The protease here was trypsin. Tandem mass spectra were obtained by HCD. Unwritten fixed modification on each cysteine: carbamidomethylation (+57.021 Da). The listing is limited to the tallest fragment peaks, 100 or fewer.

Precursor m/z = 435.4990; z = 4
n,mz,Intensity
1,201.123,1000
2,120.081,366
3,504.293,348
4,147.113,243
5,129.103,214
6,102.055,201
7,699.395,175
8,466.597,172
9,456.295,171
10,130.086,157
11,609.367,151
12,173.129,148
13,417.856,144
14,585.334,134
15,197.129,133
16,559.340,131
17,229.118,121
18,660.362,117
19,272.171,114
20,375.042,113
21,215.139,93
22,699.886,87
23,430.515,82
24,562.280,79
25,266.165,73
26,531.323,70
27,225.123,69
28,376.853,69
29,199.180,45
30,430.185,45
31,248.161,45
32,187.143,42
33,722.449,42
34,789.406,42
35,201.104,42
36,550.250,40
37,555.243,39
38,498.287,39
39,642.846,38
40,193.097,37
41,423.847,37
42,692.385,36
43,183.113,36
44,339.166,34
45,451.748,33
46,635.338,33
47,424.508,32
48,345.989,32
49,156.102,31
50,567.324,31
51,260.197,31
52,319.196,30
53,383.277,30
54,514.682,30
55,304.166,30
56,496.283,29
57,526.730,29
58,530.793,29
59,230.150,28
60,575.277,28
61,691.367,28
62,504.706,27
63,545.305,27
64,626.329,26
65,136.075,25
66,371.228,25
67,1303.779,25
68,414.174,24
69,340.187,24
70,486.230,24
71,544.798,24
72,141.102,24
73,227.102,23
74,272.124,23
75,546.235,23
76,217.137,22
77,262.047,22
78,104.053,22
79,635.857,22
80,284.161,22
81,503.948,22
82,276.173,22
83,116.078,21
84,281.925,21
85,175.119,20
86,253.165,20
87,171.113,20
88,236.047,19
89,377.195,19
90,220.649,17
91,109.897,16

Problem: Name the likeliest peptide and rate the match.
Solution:
* DILLRPELEELRN(deam)K [99%]

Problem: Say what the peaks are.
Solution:
102.055 → Imm-E
129.103 → y1-H2O+
130.086 → y1-NH3+
147.113 → y1+
201.123 → a2+
229.118 → b2+
266.165 → y4++
340.187 → PEL internal
383.277 → LLR internal
451.748 → y7++
466.597 → y11+++
496.283 → LRPE internal
504.293 → y12+++
531.323 → y4+
642.846 → y10++
660.362 → y5+
699.395 → y11++
789.406 → y6+

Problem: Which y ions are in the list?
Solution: y1, y4, y5, y6, y7, y10, y11 and y12.

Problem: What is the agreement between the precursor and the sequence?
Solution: A theoretical m/z of 435.4979 puts the error at +2.5 ppm.

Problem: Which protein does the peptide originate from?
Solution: NADH-cytochrome b5 reductase 3 (CYB5R3, P00387), residues 215 to 228.